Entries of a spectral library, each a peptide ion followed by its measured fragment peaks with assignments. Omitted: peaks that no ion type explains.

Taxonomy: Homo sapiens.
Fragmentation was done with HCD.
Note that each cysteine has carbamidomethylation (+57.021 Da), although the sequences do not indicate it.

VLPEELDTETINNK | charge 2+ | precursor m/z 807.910
701.8404 (rel. int. 100) [y12^2]
227.1031 (rel. int. 33) [internal PE]
934.4466 (rel. int. 30) [y8]
356.1464 (rel. int. 28) [internal PEE]
1402.6791 (rel. int. 27) [y12]
1047.5333 (rel. int. 25) [y9]
1176.5780 (rel. int. 22) [y10]
199.1082 (rel. int. 21) [internal PE-CO]
584.2591 (rel. int. 19) [internal PEELD]
185.1653 (rel. int. 19) [a2]
819.4244 (rel. int. 18) [y7]
375.1989 (rel. int. 18) [y3]
693.3313 (rel. int. 13) [y12-NH3^2]
589.3338 (rel. int. 13) [y5]
129.1028 (rel. int. 12) [y1-H2O]
1305.6154 (rel. int. 12) [y11]
469.2314 (rel. int. 11) [internal LPEE]
692.8365 (rel. int. 11) [y12-H2O^2]
718.3720 (rel. int. 7) [y6]
261.1560 (rel. int. 7) [y2]
213.1597 (rel. int. 7) [b2]
488.2835 (rel. int. 6) [y4]
147.1132 (rel. int. 6) [y1]
358.1692 (rel. int. 5) [y3-NH3]
215.1396 (rel. int. 5) [internal TI]
685.3073 (rel. int. 3) [internal PEELDT]
1158.5664 (rel. int. 3) [y10-H2O]
917.4206 (rel. int. 2) [y8-NH3]
130.0868 (rel. int. 2) [y1-NH3]
244.1300 (rel. int. 2) [y2-NH3]
758.3878 (rel. int. 2) [y13^2]
231.0962 (rel. int. 2) [internal TE]
How sure: probable, 90%